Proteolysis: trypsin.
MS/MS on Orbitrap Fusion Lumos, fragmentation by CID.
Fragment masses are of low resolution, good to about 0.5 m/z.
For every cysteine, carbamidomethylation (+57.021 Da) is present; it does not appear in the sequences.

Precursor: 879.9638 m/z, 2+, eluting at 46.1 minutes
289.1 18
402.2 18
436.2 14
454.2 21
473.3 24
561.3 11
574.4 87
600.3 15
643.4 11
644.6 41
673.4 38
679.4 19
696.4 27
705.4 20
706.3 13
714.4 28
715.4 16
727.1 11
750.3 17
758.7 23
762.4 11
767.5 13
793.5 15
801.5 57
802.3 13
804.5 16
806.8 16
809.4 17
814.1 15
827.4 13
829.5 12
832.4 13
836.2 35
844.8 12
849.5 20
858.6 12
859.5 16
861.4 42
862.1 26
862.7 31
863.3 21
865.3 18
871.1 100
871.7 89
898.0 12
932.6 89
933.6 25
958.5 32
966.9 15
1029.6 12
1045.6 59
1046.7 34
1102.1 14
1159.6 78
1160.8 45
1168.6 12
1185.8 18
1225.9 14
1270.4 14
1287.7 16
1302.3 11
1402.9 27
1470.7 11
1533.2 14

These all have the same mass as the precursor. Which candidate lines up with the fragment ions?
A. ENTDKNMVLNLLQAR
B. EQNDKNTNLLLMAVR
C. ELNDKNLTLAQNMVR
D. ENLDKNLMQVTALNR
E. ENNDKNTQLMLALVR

The peptide is ENLDKNLMQVTALNR (D). b and y ions matched in the spectrum: 7 for A, 0 for B, 10 for C, 21 for D and 4 for E.

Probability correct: 0.99
Ion assignments:
289.1: y2
402.2: y3
454.2: b4-H2O
473.3: y4
574.4: y5
600.3: b5
644.6: y11(2+)
673.4: y6
679.4: b12(2+)
696.4: b6-H2O
714.4: b6
715.4: b6 M+1
758.7: y13(2+)
801.5: y7
809.4: b7-H2O
827.4: b7
871.1: precursor-H2O(2+)
932.6: y8
933.6: y8 M+1
958.5: b8
1045.6: y9
1046.7: y9 M+1
1159.6: y10
1160.8: y10 M+1
1168.6: b10-NH3
1185.8: b10
1287.7: y11
1402.9: y12
1470.7: b13